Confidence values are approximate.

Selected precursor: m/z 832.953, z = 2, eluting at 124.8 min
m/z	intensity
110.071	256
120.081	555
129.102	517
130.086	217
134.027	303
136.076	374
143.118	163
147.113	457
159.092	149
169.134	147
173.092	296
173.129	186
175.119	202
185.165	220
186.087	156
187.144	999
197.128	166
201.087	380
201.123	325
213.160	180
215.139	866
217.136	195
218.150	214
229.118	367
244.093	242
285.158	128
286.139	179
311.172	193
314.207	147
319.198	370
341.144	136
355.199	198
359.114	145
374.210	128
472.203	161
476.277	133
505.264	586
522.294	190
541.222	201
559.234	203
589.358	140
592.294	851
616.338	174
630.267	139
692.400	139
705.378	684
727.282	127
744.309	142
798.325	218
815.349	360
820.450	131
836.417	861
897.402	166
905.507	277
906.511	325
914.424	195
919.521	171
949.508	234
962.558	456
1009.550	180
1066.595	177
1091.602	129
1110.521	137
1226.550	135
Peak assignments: y1-H2O+ (129.102), y1-NH3+ (130.086), imm Y (136.076), y1+ (147.113), a2+ (187.144), b2-H2O+ (197.128), b2+ (215.139), b3+ (314.207), int(PYL) (374.210), y4+ (476.277), y5+ (589.358), int(PYLLE) (616.338), y8+ (962.558), y9+ (1091.602)
Plausible peptides:
#1 TLVEMEPYLLELSK: 0.90
Monoisotopic mass: 1663.8743 Da; Explained intensity: 28%; Cleavages seen: 7 of 13; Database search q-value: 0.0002; From protein: Diphthine--ammonia ligase (Dph6, Q9CQ28); Organism: Mus musculus; Stretches of unproven order: T1-L2, E4-M5, P7-L9, E11-S13
Likely interfering peptide: SALTVQFVQGIFVEK, charge 2, m/z 833.46; its peaks: y4+ (522.294), y6+ (692.400), y8+ (919.521), y9+ (1066.595)

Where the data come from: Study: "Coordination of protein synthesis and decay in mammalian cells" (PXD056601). The sample analysed here came from Mus musculus. FASP digestion (TCEP reduction, iodoacetamide alkylation, trypsin/LysC), C18 StageTip desalting; nanoLC on 50 cm C18 column, 150 min gradient, Orbitrap Exploris 480, data-dependent HCD acquisition, label-free quantification. Proteolysis: trypsin. Setup: Orbitrap Exploris 480, HCD.